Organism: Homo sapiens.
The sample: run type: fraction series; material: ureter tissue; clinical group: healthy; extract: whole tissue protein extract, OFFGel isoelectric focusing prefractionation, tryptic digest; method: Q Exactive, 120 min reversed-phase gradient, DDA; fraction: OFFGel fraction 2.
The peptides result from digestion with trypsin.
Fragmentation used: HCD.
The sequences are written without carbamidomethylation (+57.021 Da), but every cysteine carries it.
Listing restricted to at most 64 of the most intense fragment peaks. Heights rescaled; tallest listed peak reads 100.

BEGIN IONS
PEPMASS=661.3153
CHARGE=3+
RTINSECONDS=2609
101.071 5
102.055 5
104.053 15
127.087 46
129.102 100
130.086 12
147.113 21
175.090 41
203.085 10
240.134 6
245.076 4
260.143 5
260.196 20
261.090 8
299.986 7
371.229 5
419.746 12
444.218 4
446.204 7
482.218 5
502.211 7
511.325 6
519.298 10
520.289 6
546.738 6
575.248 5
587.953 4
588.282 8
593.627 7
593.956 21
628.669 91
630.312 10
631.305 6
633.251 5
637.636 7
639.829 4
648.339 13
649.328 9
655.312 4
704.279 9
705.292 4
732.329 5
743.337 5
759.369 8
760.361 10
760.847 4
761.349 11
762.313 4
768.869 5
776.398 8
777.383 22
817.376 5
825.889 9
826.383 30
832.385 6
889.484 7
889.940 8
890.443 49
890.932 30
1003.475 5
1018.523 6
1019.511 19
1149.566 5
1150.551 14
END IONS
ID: AMKDEEKMEIQ[Deamidated]EMQLK, probability 0.50 or AMKDEEKMELQ[Deamidated]EMQLK, probability 0.50
These differ only by I and L, which have the same mass.
Observed mass: 1980.924 Da
Fragment matches for the first candidate:
101.071 imm Q
102.055 imm E
104.053 imm M
129.102 y_1-H2O
130.086 y_1-NH3
147.113 y_1
175.090 a_2
203.085 b_2
245.076 int. DE
260.143 int. MK
260.196 y_2
261.090 int. ME
371.229 y_3-NH3
446.204 b_4
482.218 b_8^2+
502.211 int. KDEE
519.298 y_4
546.738 b_9^2+
575.248 b_5
593.956 y_14^3+
631.305 y_5-NH3
637.636 y_15^3+
639.829 y_10^2+
648.339 y_5
655.312 prec-H2O^3+
732.329 b_12^2+
759.369 y_6-H2O
760.361 y_6-NH3
768.869 y_12^2+
777.383 y_6
817.376 y_13-H2O^2+
826.383 y_13^2+
832.385 b_7
890.443 y_14^2+
1019.511 y_8
1150.551 y_9